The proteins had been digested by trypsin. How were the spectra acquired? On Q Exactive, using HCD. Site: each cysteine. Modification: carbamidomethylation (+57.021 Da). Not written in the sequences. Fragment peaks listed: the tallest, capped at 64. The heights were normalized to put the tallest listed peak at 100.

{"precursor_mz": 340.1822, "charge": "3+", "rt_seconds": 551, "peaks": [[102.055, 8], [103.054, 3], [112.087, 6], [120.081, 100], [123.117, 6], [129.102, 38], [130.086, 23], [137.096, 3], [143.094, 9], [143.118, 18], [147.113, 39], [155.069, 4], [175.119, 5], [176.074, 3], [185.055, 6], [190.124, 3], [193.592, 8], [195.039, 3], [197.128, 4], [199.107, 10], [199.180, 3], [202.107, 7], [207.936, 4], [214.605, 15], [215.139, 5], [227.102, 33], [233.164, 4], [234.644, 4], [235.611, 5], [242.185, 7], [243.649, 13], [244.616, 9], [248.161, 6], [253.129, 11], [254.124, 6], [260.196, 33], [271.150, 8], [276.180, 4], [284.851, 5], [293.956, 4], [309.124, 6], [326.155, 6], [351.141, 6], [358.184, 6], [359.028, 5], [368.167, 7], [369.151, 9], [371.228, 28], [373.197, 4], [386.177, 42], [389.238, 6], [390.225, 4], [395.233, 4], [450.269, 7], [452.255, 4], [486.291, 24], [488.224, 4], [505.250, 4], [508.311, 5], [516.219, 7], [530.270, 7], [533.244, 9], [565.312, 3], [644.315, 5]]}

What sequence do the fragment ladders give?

The precursor's neutral mass is 1017.525 Da, given m/z 340.1822 and charge 3+.

The y ladder begins at 19.018 (water plus a proton) and is read from the C-terminus:
y1 147.113: +128.095 = K
y2 260.196: +113.083 = L/I
y3 389.238: +129.042 = E
y4 486.291: +97.053 = P
The gap from the last y ion to the whole peptide (MH+) is 532.24, which corresponds to unidentified residues

b series (read from the N-terminus; start 1.007, a proton):
b(n) 386.177: +385.170 = unidentified residues
b(n) 533.244: +147.067 = F

Result: [gap 385.170]FPELK, incomplete where a mass is shown. Each L may be isoleucine.

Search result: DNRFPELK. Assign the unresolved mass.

385.170 = DNR (calculated 385.171)
Whole peptide: calculated 1017.524 Da, measured 1017.525.

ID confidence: near certain, 99%
Peaks accounted for: 102.055 is Imm-E; 112.087 is Imm-R-NH3; 120.081 is Imm-F; 129.102 is y_1-H2O+; 130.086 is y_1-NH3+; 147.113 is y_1+; 193.592 is b_3++; 199.107 is internal PE-CO; 227.102 is internal PE; 234.644 is y_4-H2O++; 242.185 is y_2-H2O+; 243.649 is y_4++; 260.196 is y_2+; 271.150 is internal NR; 358.184 is a_3+; 368.167 is b_3-H2O+; 369.151 is b_3-NH3+; 371.228 is y_3-H2O+; 386.177 is b_3+; 389.238 is y_3+; 395.233 is y_6++; 452.255 is y_7++; 486.291 is y_4+; 505.250 is a_4+; 516.219 is b_4-NH3+; 530.270 is internal RFPE; 533.244 is b_4+